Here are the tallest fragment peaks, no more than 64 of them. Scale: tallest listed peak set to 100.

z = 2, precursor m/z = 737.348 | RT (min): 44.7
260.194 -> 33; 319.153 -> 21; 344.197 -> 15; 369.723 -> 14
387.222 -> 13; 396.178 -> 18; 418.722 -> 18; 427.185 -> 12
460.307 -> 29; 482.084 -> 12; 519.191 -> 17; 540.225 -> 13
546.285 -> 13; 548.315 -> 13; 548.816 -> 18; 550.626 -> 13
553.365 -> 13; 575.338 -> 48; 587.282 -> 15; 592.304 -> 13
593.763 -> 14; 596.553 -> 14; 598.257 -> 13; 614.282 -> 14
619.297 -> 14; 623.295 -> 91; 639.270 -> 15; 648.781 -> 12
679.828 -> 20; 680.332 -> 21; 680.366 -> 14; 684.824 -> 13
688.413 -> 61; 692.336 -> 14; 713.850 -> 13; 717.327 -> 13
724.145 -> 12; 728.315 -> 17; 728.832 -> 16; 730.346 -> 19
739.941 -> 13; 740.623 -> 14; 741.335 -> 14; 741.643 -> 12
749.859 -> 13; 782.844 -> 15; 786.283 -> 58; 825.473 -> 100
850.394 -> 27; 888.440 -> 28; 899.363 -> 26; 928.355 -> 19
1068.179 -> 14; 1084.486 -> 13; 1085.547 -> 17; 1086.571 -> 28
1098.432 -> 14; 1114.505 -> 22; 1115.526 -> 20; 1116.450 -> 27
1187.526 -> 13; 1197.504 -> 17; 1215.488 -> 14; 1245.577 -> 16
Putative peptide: DLC(cam)EMHIDTVLK (prob. 99%)
PTMs: carbamidomethylation on C3
Formula: C62H104N16O21S2
Calculated mass: 1472.7003 Da
Backbone bonds with an ion: 8 of 11
Measured neutral mass: 1472.681 Da
Peptide ends: one end was not made by the enzyme
Peak labels: 260.194 (y2) | 460.307 (y4) | 575.338 (y5) | 614.282 (y10-H2O++) | 623.295 (y10++) | 679.828 (y11++) | 680.332 (y11++ iso1) | 688.413 (y6) | 728.832 (p-NH3++) | 786.283 (b6) | 825.473 (y7) | 899.363 (b7) | 1085.547 (y9) | 1245.577 (y10)

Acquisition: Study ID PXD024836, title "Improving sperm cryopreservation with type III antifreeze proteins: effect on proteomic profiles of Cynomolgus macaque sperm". The sample: organism: Macaca fascicularis; material: sperm. The enzyme used for digestion was trypsin. The data come from timsTOF Pro.